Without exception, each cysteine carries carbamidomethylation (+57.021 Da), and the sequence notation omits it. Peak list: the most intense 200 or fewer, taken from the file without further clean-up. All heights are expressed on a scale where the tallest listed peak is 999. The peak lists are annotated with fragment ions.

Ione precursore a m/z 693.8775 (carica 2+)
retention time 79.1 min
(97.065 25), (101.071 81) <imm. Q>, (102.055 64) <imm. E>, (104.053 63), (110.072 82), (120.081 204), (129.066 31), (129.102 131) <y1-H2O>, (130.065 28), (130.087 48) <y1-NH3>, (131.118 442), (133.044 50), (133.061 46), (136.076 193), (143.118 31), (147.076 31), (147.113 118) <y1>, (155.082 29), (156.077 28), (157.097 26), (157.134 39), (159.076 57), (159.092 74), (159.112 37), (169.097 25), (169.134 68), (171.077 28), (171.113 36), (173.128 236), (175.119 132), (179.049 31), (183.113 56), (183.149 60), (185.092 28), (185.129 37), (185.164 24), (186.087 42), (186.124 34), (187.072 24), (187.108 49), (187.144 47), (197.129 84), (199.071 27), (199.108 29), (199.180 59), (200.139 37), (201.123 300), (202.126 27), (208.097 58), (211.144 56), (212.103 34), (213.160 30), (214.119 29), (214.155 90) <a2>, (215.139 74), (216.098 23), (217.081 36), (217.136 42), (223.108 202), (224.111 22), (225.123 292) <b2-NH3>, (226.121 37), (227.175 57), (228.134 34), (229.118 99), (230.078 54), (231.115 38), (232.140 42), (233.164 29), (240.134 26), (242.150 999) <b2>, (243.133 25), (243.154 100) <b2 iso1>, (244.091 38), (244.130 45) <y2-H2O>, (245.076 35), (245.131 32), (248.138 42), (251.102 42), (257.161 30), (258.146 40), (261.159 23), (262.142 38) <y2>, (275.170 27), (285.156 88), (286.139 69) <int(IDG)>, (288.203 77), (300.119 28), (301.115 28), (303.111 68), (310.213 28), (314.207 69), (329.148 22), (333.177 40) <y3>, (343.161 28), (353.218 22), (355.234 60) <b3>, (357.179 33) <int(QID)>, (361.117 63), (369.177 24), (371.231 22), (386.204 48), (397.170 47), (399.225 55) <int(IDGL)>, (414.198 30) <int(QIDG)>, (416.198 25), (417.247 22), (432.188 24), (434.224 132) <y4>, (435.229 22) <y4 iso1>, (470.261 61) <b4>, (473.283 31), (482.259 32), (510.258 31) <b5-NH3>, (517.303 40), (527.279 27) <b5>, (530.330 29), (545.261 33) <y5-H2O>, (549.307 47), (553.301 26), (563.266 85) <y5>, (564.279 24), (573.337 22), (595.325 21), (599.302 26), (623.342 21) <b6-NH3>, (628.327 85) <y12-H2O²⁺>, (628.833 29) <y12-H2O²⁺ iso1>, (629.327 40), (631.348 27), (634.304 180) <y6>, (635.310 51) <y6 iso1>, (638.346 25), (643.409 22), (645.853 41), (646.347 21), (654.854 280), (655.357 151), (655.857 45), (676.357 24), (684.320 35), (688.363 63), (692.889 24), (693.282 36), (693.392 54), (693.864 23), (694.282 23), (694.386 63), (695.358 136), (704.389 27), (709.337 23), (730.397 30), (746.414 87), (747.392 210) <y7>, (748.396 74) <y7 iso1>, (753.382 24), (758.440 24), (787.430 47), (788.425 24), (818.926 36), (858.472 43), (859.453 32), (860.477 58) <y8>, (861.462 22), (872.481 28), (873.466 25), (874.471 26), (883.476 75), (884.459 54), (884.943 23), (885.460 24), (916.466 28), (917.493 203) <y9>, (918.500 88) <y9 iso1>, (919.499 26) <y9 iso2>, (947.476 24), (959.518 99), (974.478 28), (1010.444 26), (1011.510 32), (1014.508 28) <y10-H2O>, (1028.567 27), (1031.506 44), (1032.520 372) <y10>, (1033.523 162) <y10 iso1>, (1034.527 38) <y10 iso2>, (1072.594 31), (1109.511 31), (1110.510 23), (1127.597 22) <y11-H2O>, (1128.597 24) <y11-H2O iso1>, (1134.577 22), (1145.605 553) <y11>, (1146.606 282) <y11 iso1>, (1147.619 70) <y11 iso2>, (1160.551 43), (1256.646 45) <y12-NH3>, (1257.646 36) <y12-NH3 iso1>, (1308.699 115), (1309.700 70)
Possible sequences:
* LQIDGLLAETADK 0.99
PTMs: none; Theoretical neutral mass: 1385.7402 Da; Intensity explained: 40%; Bond coverage: 11 of 12; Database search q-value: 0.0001; From protein: Axoneme-associated protein GASP-180 (GL50803_0016745, A8BBT5); Position in protein: 278-290; Protein's organism: Giardia intestinalis; Order not shown by the fragments: L1-Q2

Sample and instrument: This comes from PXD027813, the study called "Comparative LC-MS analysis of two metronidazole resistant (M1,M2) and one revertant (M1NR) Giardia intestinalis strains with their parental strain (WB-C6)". Origin (species): Giardia lamblia ATCC 50803. Conditions of this sample: material: trophozoite cells; medium: TYI-S-33; strain: WB-C6; genotype: parental, metronidazole sensitive. The peptides result from digestion with trypsin. The instrument in this experiment was Q Exactive Plus; ions were fragmented by HCD.